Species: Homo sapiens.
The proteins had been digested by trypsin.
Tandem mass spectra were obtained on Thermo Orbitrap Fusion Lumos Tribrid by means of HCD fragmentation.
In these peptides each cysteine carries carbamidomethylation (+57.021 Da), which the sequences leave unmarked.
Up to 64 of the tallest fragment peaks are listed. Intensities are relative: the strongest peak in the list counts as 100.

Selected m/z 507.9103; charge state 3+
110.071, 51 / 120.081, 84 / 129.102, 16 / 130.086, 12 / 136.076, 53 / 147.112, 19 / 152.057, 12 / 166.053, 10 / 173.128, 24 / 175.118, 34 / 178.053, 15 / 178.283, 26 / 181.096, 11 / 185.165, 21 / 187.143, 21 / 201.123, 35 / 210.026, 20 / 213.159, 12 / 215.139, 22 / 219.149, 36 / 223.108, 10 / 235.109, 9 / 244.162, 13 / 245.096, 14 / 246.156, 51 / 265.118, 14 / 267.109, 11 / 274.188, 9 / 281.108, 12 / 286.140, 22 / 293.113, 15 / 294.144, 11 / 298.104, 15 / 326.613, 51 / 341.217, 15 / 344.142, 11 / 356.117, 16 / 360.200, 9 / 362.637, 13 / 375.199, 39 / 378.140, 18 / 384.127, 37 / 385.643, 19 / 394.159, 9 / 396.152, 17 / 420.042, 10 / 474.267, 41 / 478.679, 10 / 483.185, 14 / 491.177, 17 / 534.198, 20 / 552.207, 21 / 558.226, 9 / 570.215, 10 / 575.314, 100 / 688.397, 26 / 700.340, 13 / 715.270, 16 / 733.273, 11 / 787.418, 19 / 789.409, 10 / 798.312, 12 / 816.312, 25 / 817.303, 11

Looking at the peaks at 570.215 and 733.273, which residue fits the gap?
They sit 163.058 apart, and that matches tyrosine (Y) (residue mass 163.063).

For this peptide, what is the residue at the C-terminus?
R, arginine.

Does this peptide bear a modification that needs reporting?
No, there is none to report.

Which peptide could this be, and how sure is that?
EEHSSYTLTVEAR (almost certain)

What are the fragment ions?
175.12: y1 | 246.16: y2 | 375.20: y3 | 474.27: y4 | 575.31: y5 | 688.40: y6 | 396.15: b3 | 483.19: b4 | 570.22: b5 | 733.27: b6 | 378.14: b3-H2O | 552.21: b5-H2O | 715.27: b6-H2O | 816.31: b7-H2O | 110.07: imm H | 136.08: imm Y

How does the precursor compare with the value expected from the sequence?
The m/z should be 507.9108 in theory, so the error is -1.1 ppm.

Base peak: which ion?
m/z 575.314 is identified as y5, representing the last 5 residues (TVEAR), charge 1+.

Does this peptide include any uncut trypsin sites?
The peptide contains none.

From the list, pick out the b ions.
b3, b4, b5 and b6.